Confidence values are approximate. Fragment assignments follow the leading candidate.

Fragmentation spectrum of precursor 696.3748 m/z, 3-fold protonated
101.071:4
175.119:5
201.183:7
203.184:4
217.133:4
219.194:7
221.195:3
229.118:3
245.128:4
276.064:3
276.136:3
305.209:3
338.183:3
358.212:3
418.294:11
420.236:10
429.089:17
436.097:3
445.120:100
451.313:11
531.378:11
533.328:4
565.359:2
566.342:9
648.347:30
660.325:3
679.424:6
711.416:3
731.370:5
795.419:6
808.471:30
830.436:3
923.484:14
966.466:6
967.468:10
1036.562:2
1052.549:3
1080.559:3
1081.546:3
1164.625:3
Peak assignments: [(175.12, "y1 +R"), (338.18, "y2 +Y"), (711.42, "y5 +FLL"), (808.47, "y6 +P"), (420.24, "b1 +(itraq8)-D"), (533.33, "b2 +L"), (648.35, "b3 +D"), (795.42, "b4 +F"), (923.48, "b5 +Q"), (1036.56, "b6 +L"), (1164.63, "b7 +Q"), (358.21, "int. PFL"), (101.07, "immonium Q"), (305.21, "whole tag")]
Best hit: (itraq8)-DLDFQLQDPFLLYR, 0.99
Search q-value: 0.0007
Order taken from the database: F10-L12

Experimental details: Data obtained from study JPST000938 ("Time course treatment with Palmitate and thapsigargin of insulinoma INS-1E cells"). The sample material stems from Rattus rattus. Sample details: material: INS-1E insulinoma cells; strain: INS-1E. Proteolysis: trypsin. Instrument used: LTQ Orbitrap Velos. Fragmentation used: HCD.